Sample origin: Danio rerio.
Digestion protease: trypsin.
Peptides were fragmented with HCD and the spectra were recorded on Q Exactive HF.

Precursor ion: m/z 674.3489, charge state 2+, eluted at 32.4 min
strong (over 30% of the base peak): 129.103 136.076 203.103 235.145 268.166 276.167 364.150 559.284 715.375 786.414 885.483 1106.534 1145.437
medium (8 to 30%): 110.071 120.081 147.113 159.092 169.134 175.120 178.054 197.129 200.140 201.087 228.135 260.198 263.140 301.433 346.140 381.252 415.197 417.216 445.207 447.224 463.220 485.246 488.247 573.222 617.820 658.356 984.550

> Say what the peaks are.
| m/z | ion |
|---|---|
| 136.076 | imm(Y) |
| 175.120 | y1 |
| 201.087 | b2 |
| 228.135 | int. VAG |
| 235.145 | int. YV-CO |
| 263.140 | int. YV |
| 268.166 | int. VAP |
| 276.167 | y2 |
| 346.140 | b3-H2O |
| 364.150 | b3 |
| 445.207 | b4-H2O |
| 463.220 | b4 |
| 488.247 | y4 |
| 559.284 | y5 |
| 658.356 | y6 |
| 715.375 | y7 |
| 786.414 | y8 |
| 885.483 | y9 |
| 984.550 | y10 |

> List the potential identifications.
EAYVVAGVAPDTR (0.99)

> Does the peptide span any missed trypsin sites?
There are none.

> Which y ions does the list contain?
y1, y2, y4, y5, y6, y7, y8, y9 and y10.

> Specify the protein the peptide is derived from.
Endonuclease domain-containing 1 protein (LOC137496108, A0AB32TUK4), residues 220 to 232.